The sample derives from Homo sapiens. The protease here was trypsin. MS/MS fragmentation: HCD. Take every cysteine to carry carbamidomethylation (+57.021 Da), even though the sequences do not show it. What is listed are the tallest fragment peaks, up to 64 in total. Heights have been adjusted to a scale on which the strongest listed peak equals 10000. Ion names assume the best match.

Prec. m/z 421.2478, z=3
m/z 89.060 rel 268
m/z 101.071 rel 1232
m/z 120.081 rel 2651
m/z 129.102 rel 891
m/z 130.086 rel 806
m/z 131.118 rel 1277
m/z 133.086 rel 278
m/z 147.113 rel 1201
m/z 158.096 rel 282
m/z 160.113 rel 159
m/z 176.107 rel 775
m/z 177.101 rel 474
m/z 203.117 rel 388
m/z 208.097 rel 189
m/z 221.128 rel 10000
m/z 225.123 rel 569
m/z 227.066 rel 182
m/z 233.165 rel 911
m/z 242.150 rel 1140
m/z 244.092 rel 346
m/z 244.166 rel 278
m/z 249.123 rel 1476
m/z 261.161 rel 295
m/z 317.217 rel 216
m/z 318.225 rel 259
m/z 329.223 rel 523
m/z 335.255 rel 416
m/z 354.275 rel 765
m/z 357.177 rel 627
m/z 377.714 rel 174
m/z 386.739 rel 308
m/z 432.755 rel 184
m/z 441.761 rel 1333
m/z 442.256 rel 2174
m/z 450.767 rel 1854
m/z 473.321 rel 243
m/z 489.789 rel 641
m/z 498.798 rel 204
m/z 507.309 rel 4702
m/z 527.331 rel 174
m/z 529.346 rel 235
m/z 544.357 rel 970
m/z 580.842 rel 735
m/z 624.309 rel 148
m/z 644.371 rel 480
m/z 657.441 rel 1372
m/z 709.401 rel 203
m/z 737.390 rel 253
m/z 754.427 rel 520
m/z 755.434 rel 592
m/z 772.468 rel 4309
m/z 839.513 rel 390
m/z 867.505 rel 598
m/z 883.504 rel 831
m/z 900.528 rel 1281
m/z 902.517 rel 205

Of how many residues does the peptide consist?
Peptide length = 11 residues.

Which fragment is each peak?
{"101.071": "imm(Q)", "120.081": "imm(F)", "129.102": "y1-H2O", "130.086": "y1-NH3", "147.113": "y1", "221.128": "a2", "233.165": "internal-FL-CO", "242.150": "internal-LQ", "244.092": "internal-QD", "249.123": "b2", "261.161": "internal-FL", "317.217": "y3", "329.223": "y6^2", "357.177": "internal-LQD", "386.739": "y7^2", "441.761": "y8-H2O^2", "442.256": "y8-NH3^2", "450.767": "y8^2", "473.321": "y4", "498.798": "y9-NH3^2", "507.309": "y9^2", "527.331": "y5-NH3", "544.357": "y5", "580.842": "y10^2", "657.441": "y6", "755.434": "y7-NH3", "772.468": "y7", "883.504": "y8-NH3", "900.528": "y8"}

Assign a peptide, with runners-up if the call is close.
{"TFLQDLARGIK": "secure, 99%"}

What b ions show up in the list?
b2.